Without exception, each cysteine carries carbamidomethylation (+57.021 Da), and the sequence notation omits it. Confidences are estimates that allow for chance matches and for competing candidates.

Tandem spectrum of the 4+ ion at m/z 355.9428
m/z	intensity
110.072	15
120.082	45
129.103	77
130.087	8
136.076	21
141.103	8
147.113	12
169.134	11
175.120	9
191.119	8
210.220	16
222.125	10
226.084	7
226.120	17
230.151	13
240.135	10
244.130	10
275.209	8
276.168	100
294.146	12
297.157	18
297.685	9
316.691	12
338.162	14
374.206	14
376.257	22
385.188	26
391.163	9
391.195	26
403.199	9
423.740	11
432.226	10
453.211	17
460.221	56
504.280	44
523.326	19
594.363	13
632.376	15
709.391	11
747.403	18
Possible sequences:
1. EKYGPVDKLDTR (99%)
Molecular formula: C62H101N17O21; Precursor error: +4.4 ppm; Intensity explained: 47%; Neutral mass: 1419.742 Da
Explained peaks: 136.076 (immonium Y), 175.120 (y1), 230.151 (a2), 240.135 (b2-H2O), 244.130 (y4-NH3^2+), 276.168 (y2), 316.691 (y5^2+), 374.206 (y6^2+), 391.195 (y3), 403.199 (b3-H2O), 423.740 (y7^2+), 460.221 (b4-H2O), 504.280 (y4), 632.376 (y5), 747.403 (y6)
Apparently also in the isolation window: QNLDAFTKK, 3+, precursor 355.53. Ions: 147.113 (y1), 275.209 (y2), 376.257 (y3), 523.326 (y4), 594.363 (y5), 709.391 (y6)

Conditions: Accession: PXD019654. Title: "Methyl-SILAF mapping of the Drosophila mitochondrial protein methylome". This sample is of Drosophila melanogaster origin. The proteins underwent trypsin digestion. Acquired with HCD fragmentation.